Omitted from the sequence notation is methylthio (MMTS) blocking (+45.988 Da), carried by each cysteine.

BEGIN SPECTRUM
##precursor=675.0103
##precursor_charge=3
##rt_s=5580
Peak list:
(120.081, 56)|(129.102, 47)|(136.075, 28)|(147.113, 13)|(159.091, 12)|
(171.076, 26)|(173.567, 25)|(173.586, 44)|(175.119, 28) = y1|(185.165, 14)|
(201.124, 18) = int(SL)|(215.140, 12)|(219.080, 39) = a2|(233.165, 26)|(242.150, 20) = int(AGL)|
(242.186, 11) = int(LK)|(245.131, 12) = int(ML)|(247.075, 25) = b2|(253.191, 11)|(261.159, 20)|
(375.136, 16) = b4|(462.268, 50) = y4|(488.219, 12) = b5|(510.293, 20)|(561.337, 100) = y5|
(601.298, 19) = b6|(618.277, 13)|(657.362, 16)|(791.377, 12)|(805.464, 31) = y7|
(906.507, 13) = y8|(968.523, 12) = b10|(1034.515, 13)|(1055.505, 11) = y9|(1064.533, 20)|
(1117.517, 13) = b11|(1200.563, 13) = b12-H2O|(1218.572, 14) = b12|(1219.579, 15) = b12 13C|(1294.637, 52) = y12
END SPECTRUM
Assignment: DMAGLLKPAACTMLVSSLR (99%)
Modifications: only the fixed ones
Intensity explained: 55%
Bonds covered: 11 of 18
Order taken from the database: D1-M2, A3-G4, P8-A10, M13-L14, S16-L18

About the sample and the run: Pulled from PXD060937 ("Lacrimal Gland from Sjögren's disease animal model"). The origin of the sample is Mus musculus. Conditions of this sample: material: lacrimal gland; strain: BALB/c; health: healthy control; time: 38 weeks of age; extract: urea lysate, S-Trap tryptic digest. The sample was digested using trypsin. Peptides were fragmented with HCD and the spectra were recorded on Orbitrap Fusion ETD.